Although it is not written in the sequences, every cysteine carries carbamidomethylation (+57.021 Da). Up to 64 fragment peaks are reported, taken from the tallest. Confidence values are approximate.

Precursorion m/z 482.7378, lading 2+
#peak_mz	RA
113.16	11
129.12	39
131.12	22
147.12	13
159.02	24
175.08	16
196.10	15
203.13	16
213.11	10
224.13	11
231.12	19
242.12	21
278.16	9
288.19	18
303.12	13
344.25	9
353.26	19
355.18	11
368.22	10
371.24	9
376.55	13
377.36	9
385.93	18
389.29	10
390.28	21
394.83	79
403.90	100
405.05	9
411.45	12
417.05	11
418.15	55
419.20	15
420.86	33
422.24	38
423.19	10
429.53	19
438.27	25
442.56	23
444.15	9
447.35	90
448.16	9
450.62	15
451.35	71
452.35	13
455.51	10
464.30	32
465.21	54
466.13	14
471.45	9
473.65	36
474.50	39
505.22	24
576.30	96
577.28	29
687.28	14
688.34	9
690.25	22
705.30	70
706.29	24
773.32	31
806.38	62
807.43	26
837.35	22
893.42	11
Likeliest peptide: ASTEADRSK, confident, 99%
Mods: none; Chemical formula: C37H65N13O17; Monoisotopic mass: 963.4621 Da; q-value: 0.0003; Protein: Eukaryotic translation initiation factor 4 gamma 3 (Eif4g3, Q80XI3); Location: 1183-1191; Observed mass: 963.461 Da; Residues the ladder does not order: R7-S8
Fragment annotation:
129.12	y1-H2O+
131.12	a2+
147.12	y1+
159.02	b2+
242.12	b3-H2O+
353.26	y6++
390.28	y3+
403.90	y7++
447.35	y8++
473.65	parent-H2O++
474.50	parent-NH3++
505.22	y4+
576.30	y5+
577.28	y5+ isotope
687.28	y6-H2O+
705.30	y6+
706.29	y6+ isotope
806.38	y7+
807.43	y7+ isotope
893.42	y8+

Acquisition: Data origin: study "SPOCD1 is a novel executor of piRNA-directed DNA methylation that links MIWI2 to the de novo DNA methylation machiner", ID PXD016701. The sample was prepared from Mus musculus. E16.5 foetal testes (50 per replicate) lysed hypotonically, benzonase-treated, anti-HA magnetic bead IP, Rapigest elution, trypsin digestion, STAGE-tip desalting; nanoLC (50 cm EasySpray) on Orbitrap Fusion Lumos, label-free DDA. The sample: material: foetal testis; time: embryonic day 16.5; genotype: wild type; treatment: benzonase; extract: anti-HA immunoprecipitation. The proteins underwent trypsin digestion. Measured on Orbitrap Fusion Lumos (HCD). Fragments were measured at unit resolution, so match them within 0.5 m/z.